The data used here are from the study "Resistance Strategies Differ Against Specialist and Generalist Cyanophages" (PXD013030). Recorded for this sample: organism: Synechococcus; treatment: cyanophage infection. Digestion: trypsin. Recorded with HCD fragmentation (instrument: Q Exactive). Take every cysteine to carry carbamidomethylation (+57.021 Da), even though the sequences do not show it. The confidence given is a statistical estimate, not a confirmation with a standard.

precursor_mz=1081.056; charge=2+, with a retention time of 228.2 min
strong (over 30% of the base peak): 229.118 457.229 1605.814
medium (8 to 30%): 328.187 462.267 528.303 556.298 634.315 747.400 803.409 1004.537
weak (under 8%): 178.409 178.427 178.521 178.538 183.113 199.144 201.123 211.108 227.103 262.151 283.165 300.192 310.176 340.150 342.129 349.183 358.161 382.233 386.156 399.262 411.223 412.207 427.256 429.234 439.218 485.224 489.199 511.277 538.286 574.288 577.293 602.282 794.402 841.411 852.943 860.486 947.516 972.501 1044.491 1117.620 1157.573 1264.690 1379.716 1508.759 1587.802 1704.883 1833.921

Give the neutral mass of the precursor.
Neutral mass: 2160.097 Da; formula: (m/z − 1.00728) × 2.

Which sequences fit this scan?
VEVEVPEDFLGSIIGDLSSR - 0.99

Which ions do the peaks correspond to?
201.123 is a2+, 211.108 is b2-H2O+, 227.103 is internal PE, 229.118 is b2+, 262.151 is y2+, 300.192 is a3+, 310.176 is b3-H2O+, 328.187 is b3+, 340.150 is internal EVE-H2O, 342.129 is internal PED, 349.183 is y3+, 358.161 is internal EVE, 429.234 is a4+, 439.218 is b4-H2O+, 457.229 is b4+, 462.267 is y4+, 489.199 is internal PEDF, 528.303 is a5+, 538.286 is b5-H2O+, 556.298 is b5+, 577.293 is y5+, 602.282 is internal PEDFL, 634.315 is y6+, 747.400 is y7+, 794.402 is y15-H2O++, 803.409 is y15++, 852.943 is y16++, 860.486 is y8+, 947.516 is y9+, 1004.537 is y10+, 1044.491 is b9+, 1117.620 is y11+, 1157.573 is b10+, 1264.690 is y12+, 1379.716 is y13+, 1508.759 is y14+, 1587.802 is y15-H2O+, 1605.814 is y15+, 1704.883 is y16+, 1833.921 is y17+